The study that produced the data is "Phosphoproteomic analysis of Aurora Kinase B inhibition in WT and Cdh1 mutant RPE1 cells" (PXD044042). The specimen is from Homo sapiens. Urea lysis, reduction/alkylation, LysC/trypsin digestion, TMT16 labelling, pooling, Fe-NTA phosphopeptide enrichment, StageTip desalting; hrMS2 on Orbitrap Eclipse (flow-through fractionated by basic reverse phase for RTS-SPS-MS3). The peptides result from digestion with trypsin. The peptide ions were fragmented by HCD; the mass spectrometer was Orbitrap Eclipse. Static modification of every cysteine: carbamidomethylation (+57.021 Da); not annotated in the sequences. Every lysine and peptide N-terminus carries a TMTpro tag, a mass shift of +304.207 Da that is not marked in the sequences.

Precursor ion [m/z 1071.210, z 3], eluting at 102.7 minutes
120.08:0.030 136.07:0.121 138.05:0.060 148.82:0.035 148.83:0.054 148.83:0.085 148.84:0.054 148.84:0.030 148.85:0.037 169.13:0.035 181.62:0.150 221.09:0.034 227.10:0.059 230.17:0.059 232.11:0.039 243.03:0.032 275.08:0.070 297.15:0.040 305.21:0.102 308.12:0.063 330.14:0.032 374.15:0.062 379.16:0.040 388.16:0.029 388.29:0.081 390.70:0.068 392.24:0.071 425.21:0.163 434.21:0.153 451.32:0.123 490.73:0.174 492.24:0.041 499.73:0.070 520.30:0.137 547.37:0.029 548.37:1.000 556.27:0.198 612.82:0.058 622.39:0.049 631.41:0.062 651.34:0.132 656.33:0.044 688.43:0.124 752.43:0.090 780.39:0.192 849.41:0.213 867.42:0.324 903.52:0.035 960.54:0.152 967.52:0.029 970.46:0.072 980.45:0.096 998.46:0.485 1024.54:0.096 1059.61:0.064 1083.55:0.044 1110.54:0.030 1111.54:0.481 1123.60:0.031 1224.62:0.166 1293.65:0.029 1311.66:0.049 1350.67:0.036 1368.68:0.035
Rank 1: SQMESMLISGYALNCVVGSQGM[Oxidation]PK (prob. 99%)
Calculated monoisotopic mass: 3210.6042 Da
Explained intensity: 72%
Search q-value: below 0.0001
Precursor neutral mass: 3210.608 Da
Order not fixed by the main ion series: Y11-V16, S19-Q20, G21-M22
Assigned peaks:
451.32,y1
548.37,y2
752.43,y4
967.52,y6
1024.54,y7
1123.60,y8
392.24,b1
520.30,b2
651.34,b3
780.39,b4
867.42,b5
998.46,b6
1111.54,b7
1224.62,b8
1311.66,b9
1368.68,b10
631.41,y3-CH4SO
688.43,y4-CH4SO
903.52,y6-CH4SO
960.54,y7-CH4SO
1059.61,y8-CH4SO
849.41,b5-H2O
980.45,b6-H2O
1293.65,b9-H2O
1350.67,b10-H2O
970.46,a6
1083.55,a7
221.09,GY internal
275.08,NC internal
308.12,SGY internal
330.14,GSQG internal
374.15,NCV internal
379.16,SGYA internal
388.16,LNC internal
136.07,imm(Y)
305.21,intact tag